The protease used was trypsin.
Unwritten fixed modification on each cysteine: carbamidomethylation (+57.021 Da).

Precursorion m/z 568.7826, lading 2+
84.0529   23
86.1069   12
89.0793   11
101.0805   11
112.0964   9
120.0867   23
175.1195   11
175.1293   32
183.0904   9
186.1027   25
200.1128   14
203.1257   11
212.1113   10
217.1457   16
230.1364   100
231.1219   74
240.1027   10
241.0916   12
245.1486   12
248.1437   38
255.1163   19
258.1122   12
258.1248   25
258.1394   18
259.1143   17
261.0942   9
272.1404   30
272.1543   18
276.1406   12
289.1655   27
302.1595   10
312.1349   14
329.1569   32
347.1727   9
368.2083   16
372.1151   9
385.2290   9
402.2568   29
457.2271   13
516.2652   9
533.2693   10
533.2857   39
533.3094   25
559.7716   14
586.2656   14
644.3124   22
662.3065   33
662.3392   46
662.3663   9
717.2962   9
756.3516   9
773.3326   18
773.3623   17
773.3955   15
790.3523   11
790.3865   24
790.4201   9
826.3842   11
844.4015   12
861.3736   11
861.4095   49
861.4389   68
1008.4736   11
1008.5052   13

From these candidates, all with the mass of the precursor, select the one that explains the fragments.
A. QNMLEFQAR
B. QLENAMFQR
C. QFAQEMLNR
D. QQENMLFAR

C fits best.

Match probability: 99%
Assignments: y1 (175.1195), a2 (248.1437), b2-H2O (258.1248), b2-NH3 (259.1143), y2-NH3 (272.1404), b2 (276.1406), y2 (289.1655), b3-H2O (329.1569), b3 (347.1727), y3-NH3 (385.2290), y3 (402.2568), b4-H2O (457.2271), y4-NH3 (516.2652), y4 (533.2857), precursor-H2O++ (559.7716), b5-H2O (586.2656), y5-H2O (644.3124), y5 (662.3392), b6-H2O (717.2962), y6-NH3 (773.3623), y6 (790.3865), y7-NH3 (844.4015), y7 (861.4389), y8 (1008.5052)